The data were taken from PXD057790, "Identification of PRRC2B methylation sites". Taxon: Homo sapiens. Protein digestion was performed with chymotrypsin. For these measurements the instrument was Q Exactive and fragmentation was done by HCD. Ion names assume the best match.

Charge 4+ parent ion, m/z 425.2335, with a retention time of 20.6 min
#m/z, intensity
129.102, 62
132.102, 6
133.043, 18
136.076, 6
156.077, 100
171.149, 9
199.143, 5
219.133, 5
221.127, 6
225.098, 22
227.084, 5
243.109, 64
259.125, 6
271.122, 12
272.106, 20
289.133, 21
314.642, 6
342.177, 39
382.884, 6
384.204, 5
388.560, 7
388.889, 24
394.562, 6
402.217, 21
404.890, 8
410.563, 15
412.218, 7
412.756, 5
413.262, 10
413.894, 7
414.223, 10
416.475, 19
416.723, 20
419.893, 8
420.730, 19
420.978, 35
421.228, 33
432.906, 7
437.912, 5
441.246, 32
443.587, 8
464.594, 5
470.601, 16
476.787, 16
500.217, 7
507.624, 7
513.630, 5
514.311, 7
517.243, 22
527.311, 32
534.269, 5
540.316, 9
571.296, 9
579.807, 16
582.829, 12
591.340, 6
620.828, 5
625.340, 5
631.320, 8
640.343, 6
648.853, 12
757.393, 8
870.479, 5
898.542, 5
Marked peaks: 156.077: y1; 243.109: y2; 342.177: y3; 441.246: y4; 221.127: y4++; 540.316: y5; 412.756: y7++; 476.787: y8++; 527.311: y9++; 591.340: y10++; 394.562: y10+++; 648.853: y11++; 432.906: y11+++; 470.601: y12+++; 289.133: b2; 402.217: b3; 517.243: b4; 259.125: b4++; 579.807: b9++; 419.893: b10+++; 225.098: y2-H2O; 582.829: y10-NH3++; 640.343: y11-NH3++; 271.122: b2-H2O; 272.106: b2-NH3; 384.204: b3-H2O; 500.217: b4-NH3; 314.642: b5-NH3++; 571.296: b9-NH3++; 620.828: b10-NH3++; 133.043: a1; 420.730: p-H2O++++; 420.978: p-NH3++++; 171.149: internal-VV-CO; 199.143: internal-VV; 413.262: internal-QRK; 514.311: internal-TQRK; 421.228: p-NH3++++ isotope
First choice: C(+57.02)KIDQTQRKVVVSH (0.99)
Elemental formula: C71H124N24O22S | Mass error: +0.4 ppm | Explained intensity: 71% | Protein: Eukaryotic translation initiation factor 3 subunit M (EIF3M, Q7L2H7) | Location: 323-336 | Protein's organism: Homo sapiens | Order not fixed by the main ion series: C1-K2, R8-K9